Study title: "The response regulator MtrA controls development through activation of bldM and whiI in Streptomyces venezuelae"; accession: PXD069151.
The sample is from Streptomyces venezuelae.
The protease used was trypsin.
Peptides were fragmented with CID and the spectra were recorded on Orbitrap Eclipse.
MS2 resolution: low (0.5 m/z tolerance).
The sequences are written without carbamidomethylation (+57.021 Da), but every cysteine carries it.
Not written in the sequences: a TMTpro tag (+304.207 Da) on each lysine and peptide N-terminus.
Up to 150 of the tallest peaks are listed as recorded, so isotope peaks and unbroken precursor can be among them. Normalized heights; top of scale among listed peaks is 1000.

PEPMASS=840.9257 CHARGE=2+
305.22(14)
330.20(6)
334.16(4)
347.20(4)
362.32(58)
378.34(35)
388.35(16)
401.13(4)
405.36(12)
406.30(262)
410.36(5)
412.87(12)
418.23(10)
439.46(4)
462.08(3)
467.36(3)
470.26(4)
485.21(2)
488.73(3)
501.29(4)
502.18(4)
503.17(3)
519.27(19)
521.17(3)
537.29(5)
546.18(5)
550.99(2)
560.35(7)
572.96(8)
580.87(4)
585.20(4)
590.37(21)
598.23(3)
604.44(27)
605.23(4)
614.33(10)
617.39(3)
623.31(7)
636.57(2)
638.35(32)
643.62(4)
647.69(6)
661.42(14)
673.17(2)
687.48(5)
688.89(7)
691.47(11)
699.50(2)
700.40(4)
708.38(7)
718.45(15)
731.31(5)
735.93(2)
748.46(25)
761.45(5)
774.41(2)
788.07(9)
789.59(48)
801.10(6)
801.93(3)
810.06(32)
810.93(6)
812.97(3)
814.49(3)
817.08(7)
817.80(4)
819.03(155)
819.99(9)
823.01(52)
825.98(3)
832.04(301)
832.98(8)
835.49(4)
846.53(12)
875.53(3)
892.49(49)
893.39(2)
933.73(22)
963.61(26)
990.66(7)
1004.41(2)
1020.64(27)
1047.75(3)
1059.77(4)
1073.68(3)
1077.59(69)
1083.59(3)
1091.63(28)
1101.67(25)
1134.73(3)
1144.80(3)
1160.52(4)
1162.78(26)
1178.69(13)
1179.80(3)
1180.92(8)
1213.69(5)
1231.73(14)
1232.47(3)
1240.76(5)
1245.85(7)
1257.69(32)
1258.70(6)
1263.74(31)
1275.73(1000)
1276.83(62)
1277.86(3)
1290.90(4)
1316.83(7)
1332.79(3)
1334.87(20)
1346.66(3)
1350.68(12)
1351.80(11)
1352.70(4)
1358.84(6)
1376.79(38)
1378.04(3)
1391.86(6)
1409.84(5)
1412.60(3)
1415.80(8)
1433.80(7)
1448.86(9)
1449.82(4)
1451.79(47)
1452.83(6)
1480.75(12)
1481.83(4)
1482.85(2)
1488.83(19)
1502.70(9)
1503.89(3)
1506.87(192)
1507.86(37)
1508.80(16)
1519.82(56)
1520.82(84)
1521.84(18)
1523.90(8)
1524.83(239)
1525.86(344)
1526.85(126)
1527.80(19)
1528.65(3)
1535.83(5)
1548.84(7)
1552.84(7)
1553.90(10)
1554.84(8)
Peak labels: [(378.34, "a1"), (406.30, "b1"), (590.37, "y6"), (604.44, "b3"), (638.35, "y15^2"), (748.46, "y8"), (789.59, "b6"), (832.04, "precursor-18^2"), (892.49, "y10"), (893.39, "y10 M+1"), (933.73, "b8"), (963.61, "y11"), (1020.64, "y12"), (1077.59, "y13"), (1091.63, "b10"), (1162.78, "b11"), (1257.69, "y15-18"), (1263.74, "b12"), (1275.73, "y15"), (1276.83, "y15 M+1"), (1506.87, "b15"), (1507.86, "b15 M+1")]
Interpretation: TPTGGAGSGTATAGDR
Confidence: 99%
Next best: none
Mods: only the fixed ones
Formula: C61[13C]7H114N20[15N]2O27
Calculated monoisotopic mass: 1679.8399 Da
Intensity explained: 54%
Bond coverage: 10 of 15
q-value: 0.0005
Species: Streptomyces venezuelae
Neutral mass: 1679.837 Da
Residues whose order the peaks leave open: P2-T3, G7-S8, G9-T10, A13-D15